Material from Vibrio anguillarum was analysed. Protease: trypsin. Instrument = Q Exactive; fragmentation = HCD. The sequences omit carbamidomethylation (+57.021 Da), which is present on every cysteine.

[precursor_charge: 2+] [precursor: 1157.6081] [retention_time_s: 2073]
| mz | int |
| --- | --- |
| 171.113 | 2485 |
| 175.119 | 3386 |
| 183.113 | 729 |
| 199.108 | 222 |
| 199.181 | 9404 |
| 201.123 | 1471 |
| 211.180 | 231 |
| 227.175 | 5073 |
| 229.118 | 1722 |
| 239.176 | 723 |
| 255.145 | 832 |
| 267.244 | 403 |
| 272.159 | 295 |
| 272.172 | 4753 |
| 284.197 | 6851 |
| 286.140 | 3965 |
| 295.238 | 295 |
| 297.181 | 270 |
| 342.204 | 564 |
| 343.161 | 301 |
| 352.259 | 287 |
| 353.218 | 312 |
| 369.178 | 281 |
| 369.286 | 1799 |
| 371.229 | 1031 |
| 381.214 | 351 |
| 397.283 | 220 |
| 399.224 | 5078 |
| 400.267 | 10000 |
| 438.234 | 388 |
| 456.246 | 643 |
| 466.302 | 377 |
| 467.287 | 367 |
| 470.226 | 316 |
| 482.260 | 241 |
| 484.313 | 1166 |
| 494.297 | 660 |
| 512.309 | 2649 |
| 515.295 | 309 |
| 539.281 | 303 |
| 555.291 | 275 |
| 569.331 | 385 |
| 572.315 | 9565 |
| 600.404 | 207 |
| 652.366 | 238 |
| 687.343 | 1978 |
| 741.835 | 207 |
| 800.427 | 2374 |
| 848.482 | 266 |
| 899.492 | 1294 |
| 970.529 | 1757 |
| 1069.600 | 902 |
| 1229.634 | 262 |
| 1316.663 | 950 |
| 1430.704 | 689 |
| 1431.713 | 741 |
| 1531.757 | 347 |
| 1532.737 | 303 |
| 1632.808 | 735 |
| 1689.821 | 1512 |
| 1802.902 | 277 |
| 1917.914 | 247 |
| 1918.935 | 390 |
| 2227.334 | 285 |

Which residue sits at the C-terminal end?
R, arginine.

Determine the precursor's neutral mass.
The m/z less the proton mass (1.00728), all multiplied by 2, is 2313.202 Da.

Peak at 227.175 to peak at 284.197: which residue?
They sit 57.022 apart, and that matches glycine (G) (residue mass 57.021).

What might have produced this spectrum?
IIGIDLGTTNSCVAVLDGDKPR (confident)

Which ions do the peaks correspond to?
mz,ion
171.113,int. IG
175.119,y1
199.181,a2
201.123,int. ID-CO
227.175,b2
229.118,int. ID
255.145,y2-NH3
272.159,int. LGT
272.172,y2
284.197,b3
286.140,int. GID
342.204,int. IDL
369.286,a4
397.283,b4
399.224,int. IGID
400.267,y3
484.313,a5
494.297,b5-H2O
512.309,b5
515.295,y4
555.291,y5-NH3
572.315,y5
687.343,y6
800.427,y7
899.492,y8
970.529,y9
1069.600,y10
1229.634,y11
1316.663,y12
1430.704,y13
1431.713,y13 M+1
1531.757,y14
1632.808,y15
1689.821,y16
1802.902,y17